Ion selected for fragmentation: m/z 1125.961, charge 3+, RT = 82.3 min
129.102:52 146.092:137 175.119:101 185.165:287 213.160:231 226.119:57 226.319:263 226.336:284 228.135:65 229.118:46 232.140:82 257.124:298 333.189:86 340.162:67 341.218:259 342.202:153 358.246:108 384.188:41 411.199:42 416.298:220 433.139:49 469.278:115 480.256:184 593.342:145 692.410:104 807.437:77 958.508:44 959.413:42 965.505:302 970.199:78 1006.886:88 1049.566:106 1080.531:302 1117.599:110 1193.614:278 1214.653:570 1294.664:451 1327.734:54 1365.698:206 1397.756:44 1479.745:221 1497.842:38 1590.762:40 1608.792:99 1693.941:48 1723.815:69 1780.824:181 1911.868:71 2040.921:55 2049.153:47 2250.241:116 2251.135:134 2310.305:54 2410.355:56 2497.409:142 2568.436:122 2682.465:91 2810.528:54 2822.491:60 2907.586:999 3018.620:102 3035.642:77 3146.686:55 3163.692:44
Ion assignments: 175.12 -> y1, 416.30 -> y3, 1117.60 -> y9, 1214.65 -> y10, 1327.73 -> y11, 1497.84 -> y13, 2410.36 -> y21, 2497.41 -> y22, 2568.44 -> y23, 2682.47 -> y24, 2810.53 -> y25, 2907.59 -> y26, 3035.64 -> y27, 3163.69 -> y28, 213.16 -> b2, 341.22 -> b3, 469.28 -> b4, 3018.62 -> y27-NH3, 3146.69 -> y28-NH3, 185.17 -> a2, 226.12 -> internal QP, 228.14 -> internal VQ, 257.12 -> internal QQ, 340.16 -> internal PQN, 411.20 -> internal PQNA
Peptide call: LVQQPQNASTFINRPALGILPPENFVDKLR
Confidence: strong, 90%
Modified residues: none; Formula: C153H247N43O43; Calculated monoisotopic mass: 3374.8463 Da; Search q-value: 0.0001; Protein match: 4-aminobutyrate aminotransferase, mitochondrial (Abat, P50554); Position in protein: 115-144; Taxon: Rattus norvegicus

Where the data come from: Sample organism: Rattus norvegicus. Sample details: strain: Brown Norway; material: visual cortex. Proteins were subjected to digestion with trypsin. The experiment used Orbitrap Exploris 480 as its mass spectrometer.